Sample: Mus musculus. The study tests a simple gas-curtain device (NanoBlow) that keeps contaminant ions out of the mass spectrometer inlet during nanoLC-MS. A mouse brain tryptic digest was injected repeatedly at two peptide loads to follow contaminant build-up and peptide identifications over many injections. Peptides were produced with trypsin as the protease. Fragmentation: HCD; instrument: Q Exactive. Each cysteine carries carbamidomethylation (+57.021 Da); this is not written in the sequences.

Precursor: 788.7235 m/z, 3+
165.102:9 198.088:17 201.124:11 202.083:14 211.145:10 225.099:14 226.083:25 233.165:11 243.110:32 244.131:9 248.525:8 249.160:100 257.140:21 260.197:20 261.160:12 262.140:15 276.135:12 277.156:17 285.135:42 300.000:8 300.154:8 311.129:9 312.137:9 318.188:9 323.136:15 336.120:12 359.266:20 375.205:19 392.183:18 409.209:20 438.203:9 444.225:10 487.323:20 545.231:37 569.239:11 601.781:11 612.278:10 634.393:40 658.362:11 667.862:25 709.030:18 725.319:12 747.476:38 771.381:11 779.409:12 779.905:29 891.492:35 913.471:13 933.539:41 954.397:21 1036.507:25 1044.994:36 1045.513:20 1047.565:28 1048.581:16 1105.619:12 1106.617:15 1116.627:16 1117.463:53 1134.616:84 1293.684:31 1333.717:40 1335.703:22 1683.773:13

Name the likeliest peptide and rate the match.
IYDM[+15.9949]DKDGYISNGELFQVLK (0.99)

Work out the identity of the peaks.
{"249.16": "a2", "260.20": "y2", "277.16": "b2", "300.15": "GEL internal", "336.12": "DGY internal", "359.27": "y3", "375.21": "FQV internal", "392.18": "b3", "487.32": "y4", "634.39": "y5", "747.48": "y6", "913.47": "y16²⁺", "933.54": "y8", "954.40": "b8", "1117.46": "b9", "1134.62": "y10"}

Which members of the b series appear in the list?
b2, b3, b8 and b9.